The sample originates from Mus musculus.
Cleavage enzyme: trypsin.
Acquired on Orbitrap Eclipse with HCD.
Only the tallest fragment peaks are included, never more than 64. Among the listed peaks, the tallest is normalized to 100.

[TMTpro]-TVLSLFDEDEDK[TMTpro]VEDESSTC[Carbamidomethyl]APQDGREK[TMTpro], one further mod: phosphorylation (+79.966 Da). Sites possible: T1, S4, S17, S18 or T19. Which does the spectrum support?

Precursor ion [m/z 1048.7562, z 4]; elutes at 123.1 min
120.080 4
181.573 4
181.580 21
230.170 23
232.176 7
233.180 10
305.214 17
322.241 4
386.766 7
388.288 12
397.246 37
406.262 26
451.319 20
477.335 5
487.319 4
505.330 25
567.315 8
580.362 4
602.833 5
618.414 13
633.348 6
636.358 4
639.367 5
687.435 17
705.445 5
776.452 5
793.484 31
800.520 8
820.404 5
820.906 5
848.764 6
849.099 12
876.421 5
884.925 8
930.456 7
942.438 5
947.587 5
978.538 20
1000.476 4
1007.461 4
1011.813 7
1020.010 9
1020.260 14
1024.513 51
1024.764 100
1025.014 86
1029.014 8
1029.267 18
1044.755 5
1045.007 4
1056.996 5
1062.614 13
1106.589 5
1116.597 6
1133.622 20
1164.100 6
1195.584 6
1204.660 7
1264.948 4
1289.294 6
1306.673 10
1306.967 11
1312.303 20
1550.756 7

b1 at 406.262, b2 at 505.330 and b3 at 618.414 will fit S4 but will not fit T1. Putting the modification on S4 matches y17^3+ at 848.764, y13^2+ at 884.925 and y14^2+ at 942.438; putting it on S17 does not. Ion evidence (y17^3+ at 848.764, y13^2+ at 884.925 and y14^2+ at 942.438) fits S4, not S18. Localized to S4: [TMTpro]-TVLS[Phospho]LFDEDEDK[TMTpro]VEDESSTC[Carbamidomethyl]APQDGREK[TMTpro].

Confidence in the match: near certain, 99%
Peak assignments:
ion	m/z
y1	451.319
y2	580.362
y4	793.484
y4^2+	397.246
y7	1133.622
y7^2+	567.315
y8	1204.660
y8^2+	602.833
y12^2+	820.404
y13^2+	884.925
y14^2+	942.438
y17^3+	848.764
b1	406.262
b2	505.330
b3	618.414
y4-17	776.452
y7-17	1116.597
b2-18	487.319
b4-98	687.435
b5-98	800.520
b6-98	947.587
b7-98	1062.614
b9-98	1306.673
b11-98	1550.756
a2	477.335
Imm-F	120.080
cleaved tag	305.214
y12^2+ isotope	820.906
y17^3+ isotope	849.099